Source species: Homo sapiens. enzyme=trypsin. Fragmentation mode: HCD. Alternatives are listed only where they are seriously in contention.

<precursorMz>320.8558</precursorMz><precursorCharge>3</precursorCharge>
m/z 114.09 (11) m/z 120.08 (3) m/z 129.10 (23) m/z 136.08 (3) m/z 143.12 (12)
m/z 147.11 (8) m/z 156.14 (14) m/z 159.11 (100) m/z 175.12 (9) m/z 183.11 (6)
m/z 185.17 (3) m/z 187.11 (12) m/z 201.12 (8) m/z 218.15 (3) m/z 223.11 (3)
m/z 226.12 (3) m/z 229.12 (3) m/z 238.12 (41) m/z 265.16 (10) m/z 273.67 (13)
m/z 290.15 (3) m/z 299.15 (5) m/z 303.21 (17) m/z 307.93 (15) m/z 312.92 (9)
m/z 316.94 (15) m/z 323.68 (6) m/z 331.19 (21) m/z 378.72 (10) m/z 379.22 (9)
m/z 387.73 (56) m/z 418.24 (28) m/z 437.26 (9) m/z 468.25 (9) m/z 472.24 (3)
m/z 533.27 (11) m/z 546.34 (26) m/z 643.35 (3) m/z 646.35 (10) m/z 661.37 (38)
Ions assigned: {"y1": 147.11, "y2": 303.21, "y3": 418.24, "y4": 546.34, "y4++": 273.67, "y5": 661.37, "y5++": 331.19, "y6++": 387.73, "y7++": 437.26, "b2": 187.11, "y1-H2O": 129.10, "y4-NH3++": 265.16, "y5-H2O": 643.35, "y6-H2O++": 378.72, "y6-NH3++": 379.22, "a2": 159.11, "LD-CO internal": 201.12, "LD internal": 229.12, "LDKD internal": 472.24}
Candidate sequences:
- SVLDKDRK (99%)
PTMs: none
Theoretical neutral mass: 959.5400 Da
Precursor mass error: +5.8 ppm
Backbone bonds with an ion: 7 of 7
Organism: Homo sapiens
Measured neutral mass: 959.546 Da
Residues the ladder does not order: none